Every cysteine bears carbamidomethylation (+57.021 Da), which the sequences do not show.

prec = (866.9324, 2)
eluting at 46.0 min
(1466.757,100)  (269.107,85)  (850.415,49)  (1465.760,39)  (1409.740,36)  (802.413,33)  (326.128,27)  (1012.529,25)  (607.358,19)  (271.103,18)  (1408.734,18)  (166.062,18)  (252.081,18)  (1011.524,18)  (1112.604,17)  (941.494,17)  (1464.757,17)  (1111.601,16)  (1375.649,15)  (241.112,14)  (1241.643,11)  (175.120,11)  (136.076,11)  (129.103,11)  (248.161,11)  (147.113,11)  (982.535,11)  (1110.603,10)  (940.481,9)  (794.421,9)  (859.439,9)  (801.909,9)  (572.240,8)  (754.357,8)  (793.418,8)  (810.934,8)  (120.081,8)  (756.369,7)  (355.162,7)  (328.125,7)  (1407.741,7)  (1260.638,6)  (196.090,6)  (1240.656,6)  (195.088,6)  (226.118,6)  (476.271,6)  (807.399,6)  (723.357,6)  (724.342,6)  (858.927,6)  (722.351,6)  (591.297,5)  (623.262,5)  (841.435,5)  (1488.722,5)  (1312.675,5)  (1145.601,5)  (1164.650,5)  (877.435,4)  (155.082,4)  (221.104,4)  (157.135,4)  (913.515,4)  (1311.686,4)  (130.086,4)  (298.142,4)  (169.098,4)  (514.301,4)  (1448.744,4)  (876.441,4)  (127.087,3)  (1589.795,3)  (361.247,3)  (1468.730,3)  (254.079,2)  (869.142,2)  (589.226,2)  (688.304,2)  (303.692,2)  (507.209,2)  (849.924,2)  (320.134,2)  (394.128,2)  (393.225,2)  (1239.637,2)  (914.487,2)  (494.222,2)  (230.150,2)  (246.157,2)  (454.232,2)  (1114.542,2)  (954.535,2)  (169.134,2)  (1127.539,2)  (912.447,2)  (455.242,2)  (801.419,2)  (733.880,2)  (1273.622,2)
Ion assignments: F immonium (120.081), y1 (175.120), int. GPA (226.118), a2 (241.112), y2 (246.157), b2 (269.107), int. PAE (298.142), b3 (326.128), int. GPAE (355.162), y3 (393.225), b5 (494.222), y5 (607.358), b6 (623.262), y7 (793.418), y15++ (801.419), y8 (940.481), y9 (1011.524), y10 (1110.603), y11 (1239.637), y13 (1407.741), y14 (1464.757)
Assignment: MHGPAEVAFADTLFAR - high
Elemental formula: C78H117N21O22S
Error: +5.8 ppm
Matched intensity: 27%
Bonds covered: 12 of 15
From protein: Malate synthase G (glcB, A0AA89CFB9)
Measured neutral mass: 1731.850 Da
Order not fixed by the main ion series: P4-A5, A10-D11, T12-L13

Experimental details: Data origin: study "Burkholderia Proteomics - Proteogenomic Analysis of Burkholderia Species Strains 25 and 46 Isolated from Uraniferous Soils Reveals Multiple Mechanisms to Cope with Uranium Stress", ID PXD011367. Biological source: Burkholderia sp. H5.7(2011). Two Burkholderia strains isolated from uranium-contaminated soil were grown in microcosms with or without uranyl nitrate to study how they cope with uranium stress. Cell proteomes from treated and untreated cultures at day 1, the time of maximum uranium depletion, were compared by label-free shotgun proteomics alongside genome sequencing. Enzyme: trypsin. The peptides were measured on Q Exactive.